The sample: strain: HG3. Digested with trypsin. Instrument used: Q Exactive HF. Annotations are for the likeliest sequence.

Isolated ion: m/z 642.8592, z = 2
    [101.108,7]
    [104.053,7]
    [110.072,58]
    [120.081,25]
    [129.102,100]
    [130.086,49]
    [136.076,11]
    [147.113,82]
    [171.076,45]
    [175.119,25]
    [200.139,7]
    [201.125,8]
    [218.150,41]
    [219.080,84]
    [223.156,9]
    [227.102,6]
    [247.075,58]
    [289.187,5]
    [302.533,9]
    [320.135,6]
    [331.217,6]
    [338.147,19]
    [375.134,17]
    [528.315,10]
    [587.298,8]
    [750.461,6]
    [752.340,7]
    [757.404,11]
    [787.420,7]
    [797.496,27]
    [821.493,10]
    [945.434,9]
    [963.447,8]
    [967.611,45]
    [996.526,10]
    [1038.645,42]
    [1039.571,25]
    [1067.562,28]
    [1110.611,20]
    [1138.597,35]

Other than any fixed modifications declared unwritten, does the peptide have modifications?
Modifications to report: none.

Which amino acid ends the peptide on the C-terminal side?
Lysine, symbol K.

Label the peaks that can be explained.
  147.113 y1 +K
  218.150 y2 +A
  289.187 y3 +A
  528.315 y6 +PAA
  797.496 y8 +LR
  967.611 y10 +GL
  1038.645 y11 +A
  247.075 b2 +DM
  375.134 b4 +AG
  757.404 b7 +LLR
  996.526 b10 +PAA
  1067.562 b11 +A
  1138.597 b12 +A
  129.102 y1-H2O
  130.086 y1-NH3
  200.139 y2-H2O
  201.125 y2-NH3
  219.080 a2
  1039.571 a11
  1110.611 a12
  101.108 Imm-K
  104.053 Imm-M

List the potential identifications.
DMAGLLRPAAAAK, firm, 99%